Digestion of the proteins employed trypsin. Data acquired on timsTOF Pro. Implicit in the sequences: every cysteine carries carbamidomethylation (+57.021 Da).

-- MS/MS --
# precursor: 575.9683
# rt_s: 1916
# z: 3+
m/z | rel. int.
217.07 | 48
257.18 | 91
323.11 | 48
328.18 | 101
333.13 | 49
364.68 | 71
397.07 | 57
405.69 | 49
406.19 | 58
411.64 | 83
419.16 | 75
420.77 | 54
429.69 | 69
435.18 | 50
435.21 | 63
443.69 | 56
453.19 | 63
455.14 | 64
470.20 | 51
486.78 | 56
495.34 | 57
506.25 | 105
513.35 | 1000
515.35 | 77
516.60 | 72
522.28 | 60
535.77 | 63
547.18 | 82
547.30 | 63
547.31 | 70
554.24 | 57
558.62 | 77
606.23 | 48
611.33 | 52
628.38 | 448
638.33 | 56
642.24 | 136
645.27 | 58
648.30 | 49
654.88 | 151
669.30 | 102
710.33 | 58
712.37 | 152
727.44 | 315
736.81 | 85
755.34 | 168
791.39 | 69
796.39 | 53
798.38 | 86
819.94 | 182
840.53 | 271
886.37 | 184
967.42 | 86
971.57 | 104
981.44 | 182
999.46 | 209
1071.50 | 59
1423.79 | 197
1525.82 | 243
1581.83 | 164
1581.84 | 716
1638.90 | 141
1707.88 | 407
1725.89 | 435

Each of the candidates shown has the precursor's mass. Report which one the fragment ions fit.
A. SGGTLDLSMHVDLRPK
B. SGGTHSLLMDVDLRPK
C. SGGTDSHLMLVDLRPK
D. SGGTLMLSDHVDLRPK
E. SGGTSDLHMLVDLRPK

Final answer: C, SGGTDSHLMLVDLRPK. Totals of matched b and y ions: 8 for A, 8 for B, 16 for C, 8 for D and 14 for E.

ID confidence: confident, 99%
Peaks accounted for: 513.35 y4, 1581.84 y14, 628.38 y5, 1725.89 precursor, 727.44 y6, 840.53 y7, 999.46 b10, 1423.79 y12, 886.37 b9, 981.44 b10-H2O, 819.94 y15^2, 755.34 b8, 654.88 y11^2, 642.24 b7, 971.57 y8, 328.18 int(LVD), 257.18 y4^2, 495.34 y4-H2O, 443.69 b9^2, 420.77 y7^2